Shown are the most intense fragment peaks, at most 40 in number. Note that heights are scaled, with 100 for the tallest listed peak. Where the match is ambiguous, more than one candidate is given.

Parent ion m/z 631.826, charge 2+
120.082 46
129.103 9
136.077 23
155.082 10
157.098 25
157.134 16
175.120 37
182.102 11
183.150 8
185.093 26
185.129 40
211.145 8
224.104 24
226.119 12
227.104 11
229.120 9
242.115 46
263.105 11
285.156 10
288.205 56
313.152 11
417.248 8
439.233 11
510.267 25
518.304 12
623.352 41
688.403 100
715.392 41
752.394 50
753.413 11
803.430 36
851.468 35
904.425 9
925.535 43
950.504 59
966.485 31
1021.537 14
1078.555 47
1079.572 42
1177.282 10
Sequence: SPGAFN(+0.98)GLTELR 0.99
Modifications: deamidation on N6; Chemical formula: C55H87N15O19; Intensity explained: 54%; Protein match: Leucine-rich repeat-containing protein 15 (LRRC15, Q8TF66); Location: 333-344; Protein's organism: Homo sapiens; Residues the ladder does not order: S1-P2, G7-T9
Matched peaks: [(175.120, "y1 +R"), (288.205, "y2 +L"), (417.248, "y3 +E"), (688.403, "y6 +GLT"), (803.430, "y7 +N(+0.98)"), (950.504, "y8 +F"), (1021.537, "y9 +A"), (1078.555, "y10 +G"), (185.093, "b2 +SP"), (242.115, "b3 +G"), (313.152, "b4 +A"), (224.104, "b3-H2O"), (157.098, "a2"), (285.156, "a4"), (155.082, "int(PG)"), (226.119, "int(PGA)"), (263.105, "int(FN(+0.98))"), (120.082, "imm(F)")]

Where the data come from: Sample from Homo sapiens. Fragmentation used: HCD.